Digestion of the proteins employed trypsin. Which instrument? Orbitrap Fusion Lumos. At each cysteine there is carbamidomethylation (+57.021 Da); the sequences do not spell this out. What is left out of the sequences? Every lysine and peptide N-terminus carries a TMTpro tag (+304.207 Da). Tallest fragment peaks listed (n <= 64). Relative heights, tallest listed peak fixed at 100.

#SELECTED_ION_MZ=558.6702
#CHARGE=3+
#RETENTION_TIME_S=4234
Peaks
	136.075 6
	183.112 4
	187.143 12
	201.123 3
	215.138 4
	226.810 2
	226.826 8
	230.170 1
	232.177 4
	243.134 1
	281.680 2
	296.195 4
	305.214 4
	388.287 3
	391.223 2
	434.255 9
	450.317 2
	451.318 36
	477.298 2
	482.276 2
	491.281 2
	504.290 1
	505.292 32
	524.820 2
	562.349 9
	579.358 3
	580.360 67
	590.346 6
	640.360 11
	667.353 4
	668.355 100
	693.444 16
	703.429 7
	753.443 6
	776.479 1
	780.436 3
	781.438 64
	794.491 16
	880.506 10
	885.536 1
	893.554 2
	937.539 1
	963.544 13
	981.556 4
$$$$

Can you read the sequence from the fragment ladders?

Taking the precursor at m/z 558.6702 with its charge of 3+, we get a neutral mass of 1672.989 Da.

y series, read from the C-terminus, beginning at water plus a proton (19.018):
y1 451.318: +432.300 = K(+304.21)
y2 580.360: +129.042 = E
y3 693.444: +113.084 = L/I
y4 794.491: +101.047 = T
y5 893.554: +99.063 = V
Difference between MH+ and the last y ion: 780.44 = an unread stretch

The b-ion series, read from the N-terminus, with a start of 1.007 (one proton):
b1 434.255: +433.248 = E with the terminal +304.21
b2 505.292: +71.037 = A
b3 668.355: +163.063 = Y
b4 781.438: +113.083 = L/I
b5 880.506: +99.068 = V
b6 981.556: +101.050 = T
Remainder from the last b ion to MH+ minus water: 674.43 = an unread stretch

The matching sequence is EAYIVTIEK, which has a calculated mass of 1672.990 Da. The steps do not tell L from I, so the letters chosen there are not shown by the ladders.

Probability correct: 0.99
Identified fragments:
668.36	b(3)
580.36	y(2)
781.44	b(4)
451.32	y(1)
505.29	b(2)
794.49	y(4)
693.44	y(3)
963.54	b(6)-H2O
187.14	internal TI-CO
640.36	a(3)
880.51	b(5)
434.26	b(1)
562.35	y(2)-H2O
136.08	Y immonium
753.44	a(4)
215.14	internal TI
305.21	tag ion
183.11	internal VT-H2O
981.56	b(6)
201.12	internal VT
893.55	y(5)
477.30	a(2)
281.68	y(2)-H2O++
243.13	internal IE
776.48	y(4)-H2O